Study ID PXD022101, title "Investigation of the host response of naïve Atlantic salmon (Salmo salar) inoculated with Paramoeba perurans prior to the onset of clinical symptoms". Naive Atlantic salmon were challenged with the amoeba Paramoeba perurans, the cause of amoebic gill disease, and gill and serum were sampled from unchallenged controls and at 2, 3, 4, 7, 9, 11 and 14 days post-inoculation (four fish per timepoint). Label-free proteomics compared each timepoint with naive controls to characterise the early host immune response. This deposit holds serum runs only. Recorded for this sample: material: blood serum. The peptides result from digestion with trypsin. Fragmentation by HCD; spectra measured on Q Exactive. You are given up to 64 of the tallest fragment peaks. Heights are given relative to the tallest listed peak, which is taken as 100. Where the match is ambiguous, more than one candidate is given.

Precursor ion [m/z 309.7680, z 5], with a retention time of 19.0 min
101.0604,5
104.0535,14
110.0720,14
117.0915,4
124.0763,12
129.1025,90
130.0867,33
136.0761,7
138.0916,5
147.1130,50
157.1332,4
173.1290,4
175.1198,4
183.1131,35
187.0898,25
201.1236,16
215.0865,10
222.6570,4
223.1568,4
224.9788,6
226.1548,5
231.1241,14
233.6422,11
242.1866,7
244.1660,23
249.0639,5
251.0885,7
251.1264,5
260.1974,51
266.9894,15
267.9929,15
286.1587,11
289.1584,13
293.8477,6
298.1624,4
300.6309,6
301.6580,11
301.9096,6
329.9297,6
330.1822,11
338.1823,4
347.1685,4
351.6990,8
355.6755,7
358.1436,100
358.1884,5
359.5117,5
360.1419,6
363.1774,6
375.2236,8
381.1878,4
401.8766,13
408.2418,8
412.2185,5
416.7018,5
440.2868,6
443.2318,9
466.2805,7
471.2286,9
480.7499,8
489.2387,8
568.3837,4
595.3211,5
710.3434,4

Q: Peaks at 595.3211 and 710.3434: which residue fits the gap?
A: The residue matching the gap of 115.0223 is aspartate (D), residue mass 115.0269.

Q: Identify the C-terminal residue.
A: Residue: lysine (K).

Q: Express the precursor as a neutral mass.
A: 1543.804 Da, from (m/z − 1.00728) × 5.

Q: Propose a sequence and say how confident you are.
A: EVLDKHIDEYRK
Confidence: 0.99

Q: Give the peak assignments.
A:
147.1130 y1
466.2805 y3
233.6422 y3 2+
595.3211 y4
298.1624 y4 2+
710.3434 y5
355.6755 y5 2+
412.2185 y6 2+
480.7499 y7 2+
401.8766 y9 3+
129.1025 y1-H2O
130.0867 y1-NH3
289.1584 y4-H2O 2+
347.1685 y5-NH3 2+
201.1236 a2
381.1878 int(DKH)
110.0720 H immonium
136.0761 Y immonium

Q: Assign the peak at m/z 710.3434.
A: The peak at m/z 710.3434 comes from y5, that is, the last 5 residues (DEYRK), charge 1+.

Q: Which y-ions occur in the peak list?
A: y1, y3, y4, y5, y6, y7 and y9.